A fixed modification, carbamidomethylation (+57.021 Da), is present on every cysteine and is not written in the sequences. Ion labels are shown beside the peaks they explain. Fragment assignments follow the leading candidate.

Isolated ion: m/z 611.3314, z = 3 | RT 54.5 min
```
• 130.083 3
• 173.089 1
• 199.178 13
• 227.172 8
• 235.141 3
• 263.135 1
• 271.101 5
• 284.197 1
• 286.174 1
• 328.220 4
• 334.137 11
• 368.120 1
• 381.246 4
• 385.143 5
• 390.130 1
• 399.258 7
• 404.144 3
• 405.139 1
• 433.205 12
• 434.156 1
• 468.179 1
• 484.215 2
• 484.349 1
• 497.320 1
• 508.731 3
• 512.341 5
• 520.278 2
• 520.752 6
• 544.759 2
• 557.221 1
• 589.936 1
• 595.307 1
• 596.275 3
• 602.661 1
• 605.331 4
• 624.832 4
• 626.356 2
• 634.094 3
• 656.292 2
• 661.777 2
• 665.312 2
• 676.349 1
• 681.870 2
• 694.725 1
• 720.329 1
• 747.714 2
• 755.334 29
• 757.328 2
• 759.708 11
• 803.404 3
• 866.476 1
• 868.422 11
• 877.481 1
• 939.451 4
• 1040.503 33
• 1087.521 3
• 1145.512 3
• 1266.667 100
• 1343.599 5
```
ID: no reliable match
Neutral mass: 1830.972 Da

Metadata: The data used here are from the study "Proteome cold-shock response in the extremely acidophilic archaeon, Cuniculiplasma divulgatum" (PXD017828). The sample originates from Cuniculiplasma divulgatum. Sample conditions: strain: S5 (JCM 30642T); material: cells; medium: modified DSMZ medium 88. Digestion enzyme: trypsin.